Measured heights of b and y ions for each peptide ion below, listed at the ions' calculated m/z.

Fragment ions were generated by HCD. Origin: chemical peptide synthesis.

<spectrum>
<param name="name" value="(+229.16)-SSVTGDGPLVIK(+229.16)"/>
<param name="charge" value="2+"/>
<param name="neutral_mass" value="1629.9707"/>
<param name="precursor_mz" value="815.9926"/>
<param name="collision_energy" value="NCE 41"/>
<mz_values>317.202 376.276 404.234 489.360 503.303 588.428 604.350 661.372 701.512 776.399 798.565 833.420 855.586 930.473 970.613 1027.635 1043.557 1128.683 1142.625 1255.710</mz_values>
<intensity_values>56.98 100.00 75.00 60.99 60.01 31.01 37.01 16.00 5.00 97.02 11.00 62.01 46.00 14.00 3.00 9.00 32.01 6.00 18.01 4.00</intensity_values>
<ion>"b1" "y1" "b2" "y2" "b3" "y3" "b4" "b5" "y4" "b6" "y5" "b7" "y6" "b8" "y7" "y8" "b9" "y9" "b10" "b11"</ion>
</spectrum>

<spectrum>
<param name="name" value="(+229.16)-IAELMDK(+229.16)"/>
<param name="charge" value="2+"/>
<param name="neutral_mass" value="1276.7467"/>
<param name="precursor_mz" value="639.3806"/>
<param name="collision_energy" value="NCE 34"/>
<mz_values>343.254 376.276 414.291 491.303 543.334 622.343 656.418 735.427 787.459 864.470 902.485 935.507</mz_values>
<intensity_values>66.99 100.00 33.01 22.00 60.99 35.01 32.01 33.01 21.00 29.00 71.00 81.98</intensity_values>
<ion>"b1" "y1" "b2" "y2" "b3" "y3" "b4" "y4" "b5" "y5" "b6" "y6"</ion>
</spectrum>

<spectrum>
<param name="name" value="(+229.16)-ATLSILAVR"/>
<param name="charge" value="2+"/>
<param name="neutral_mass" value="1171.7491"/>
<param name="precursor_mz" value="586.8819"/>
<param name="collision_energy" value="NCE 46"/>
<mz_values>175.119 274.187 301.207 345.224 402.255 458.309 515.339 571.393 602.371 658.425 715.455 771.509 828.539 872.556 899.576</mz_values>
<intensity_values>75.98 8.00 22.00 8.00 26.00 8.00 28.00 5.00 100.00 9.00 47.00 6.00 20.00 9.00 6.00</intensity_values>
<ion>"y1" "y2" "b1" "y3" "b2" "y4" "b3" "y5" "b4" "y6" "b5" "y7" "b6" "y8" "b7"</ion>
</spectrum>

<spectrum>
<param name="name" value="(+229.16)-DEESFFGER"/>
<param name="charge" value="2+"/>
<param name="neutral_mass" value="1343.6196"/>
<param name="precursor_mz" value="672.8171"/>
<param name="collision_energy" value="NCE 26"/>
<mz_values>175.119 304.162 345.197 361.183 474.240 508.251 603.282 655.320 690.314 742.352 837.383 871.394 984.451 1000.437 1041.473 1170.515</mz_values>
<intensity_values>100.00 5.00 39.99 9.00 28.00 9.00 37.01 9.00 38.99 40.99 66.02 27.00 40.99 41.99 30.00 58.01</intensity_values>
<ion>"y1" "y2" "b1" "y3" "b2" "y4" "b3" "y5" "b4" "y6" "b5" "y7" "b6" "y8" "b7" "b8"</ion>
</spectrum>

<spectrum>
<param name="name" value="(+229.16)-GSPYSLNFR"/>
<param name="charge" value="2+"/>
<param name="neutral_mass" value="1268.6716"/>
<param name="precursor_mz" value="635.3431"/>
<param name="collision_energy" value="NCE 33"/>
<mz_values>175.119 287.192 322.187 374.224 436.230 448.735 471.276 549.314 634.340 636.346 721.372 799.410 834.456 896.462 948.499 983.495 1095.567</mz_values>
<intensity_values>100.00 42.99 22.00 99.02 10.00 4.00 2.00 8.00 60.99 30.00 74.02 6.00 34.01 58.01 47.00 16.00 21.00</intensity_values>
<ion>"y1" "b1" "y2" "b2" "y3" "y7 2+" "b3" "y4" "b4" "y5" "b5" "y6" "b6" "y7" "b7" "y8" "b8"</ion>
</spectrum>

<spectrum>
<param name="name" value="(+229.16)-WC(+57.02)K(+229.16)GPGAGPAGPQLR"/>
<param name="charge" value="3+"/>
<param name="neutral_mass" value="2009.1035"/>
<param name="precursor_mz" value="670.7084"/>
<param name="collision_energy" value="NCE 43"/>
<mz_values>175.119 288.203 369.716 416.250 467.273 495.783 513.314 570.336 572.820 576.280 608.339 636.850 641.373 717.923 720.895 738.426 749.405 795.447 797.932 866.484 923.506 933.538 990.560 1020.559 1077.580 1440.782</mz_values>
<intensity_values>70.02 7.50 3.75 45.00 13.75 27.49 13.75 25.00 27.49 17.50 23.75 100.00 10.00 7.50 26.25 16.25 32.50 30.00 16.25 13.75 13.75 5.00 5.00 23.75 27.49 2.50</intensity_values>
<ion>"y1" "y2" "y7 2+" "b1" "b3 2+" "b4 2+" "y4" "y5" "b6 2+" "b2" "b7 2+" "b8 2+" "y6" "y13 2+" "b10 2+" "y7" "b11 2+" "y8" "b12 2+" "y9" "y10" "b3" "b4" "y11" "y12" "b10"</ion>
</spectrum>

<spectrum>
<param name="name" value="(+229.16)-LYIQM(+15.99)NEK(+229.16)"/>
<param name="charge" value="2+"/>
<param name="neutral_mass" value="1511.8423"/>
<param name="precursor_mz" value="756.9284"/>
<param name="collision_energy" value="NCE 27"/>
<mz_values>343.254 376.276 506.318 619.402</mz_values>
<intensity_values>100.00 100.00 100.00 100.00</intensity_values>
<ion>"b1" "y1" "b2" "b3"</ion>
</spectrum>

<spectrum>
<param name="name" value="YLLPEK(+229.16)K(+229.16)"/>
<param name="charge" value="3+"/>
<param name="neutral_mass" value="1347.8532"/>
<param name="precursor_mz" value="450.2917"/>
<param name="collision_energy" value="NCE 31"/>
<mz_values>277.155 367.270 376.276 431.792 480.318 536.860 593.402</mz_values>
<intensity_values>20.00 6.00 4.00 6.00 100.00 32.01 4.00</intensity_values>
<ion>"b2" "y2 2+" "y1" "y3 2+" "y4 2+" "y5 2+" "y6 2+"</ion>
</spectrum>